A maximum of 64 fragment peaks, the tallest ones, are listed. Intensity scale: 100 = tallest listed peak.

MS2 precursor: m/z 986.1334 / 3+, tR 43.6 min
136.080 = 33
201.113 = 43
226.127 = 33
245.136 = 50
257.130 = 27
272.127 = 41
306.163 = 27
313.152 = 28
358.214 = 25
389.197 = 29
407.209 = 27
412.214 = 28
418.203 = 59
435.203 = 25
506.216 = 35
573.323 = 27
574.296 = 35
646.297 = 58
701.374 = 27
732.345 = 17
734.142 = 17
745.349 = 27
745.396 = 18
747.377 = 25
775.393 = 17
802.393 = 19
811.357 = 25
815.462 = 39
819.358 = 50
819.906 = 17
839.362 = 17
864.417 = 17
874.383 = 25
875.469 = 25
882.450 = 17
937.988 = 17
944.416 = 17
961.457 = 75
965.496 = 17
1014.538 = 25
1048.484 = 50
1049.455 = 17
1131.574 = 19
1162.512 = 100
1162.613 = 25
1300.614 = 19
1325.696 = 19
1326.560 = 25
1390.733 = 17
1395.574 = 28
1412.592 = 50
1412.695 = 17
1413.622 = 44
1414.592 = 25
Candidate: EAAYAPFISQAGLPQSYNSSEVNNGADR
Conf.: 0.90
PTMs: none
Formula: C127H190N36O46
Calculated monoisotopic mass: 2955.3635 Da
Precursor mass error: +5.0 ppm
Explained intensity: 45%
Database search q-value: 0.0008
Observed mass: 2955.378 Da
Residues the ladder does not order: E1-A3, P6-L13, P14-Q15, S16-Y17, G25-R28
Annotated peaks: 272.127 b3, 313.152 int PQS, 358.214 int PFI, 418.203 y4, 435.203 b4, 506.216 b5, 646.297 y6, 732.345 b7-18, 745.349 y7, 819.358 y15^2, 874.383 y8, 944.416 y9-17, 961.457 y9, 1048.484 y10, 1131.574 b11-18, 1162.512 y11, 1395.574 y13-17, 1412.592 y13

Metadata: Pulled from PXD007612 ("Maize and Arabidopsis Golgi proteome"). Species in the dataset: Arabidopsis thaliana and Zea mays. The study compares the proteomes of ER and Golgi membranes isolated by flotation centrifugation from etiolated maize coleoptiles and young Arabidopsis leaves, focusing on cell wall synthesis enzymes. Maize Golgi membranes were further separated by free-flow electrophoresis into fractions to examine how the proteins are distributed across them. Digestion was done with trypsin. MS/MS acquired on TripleTOF 5600.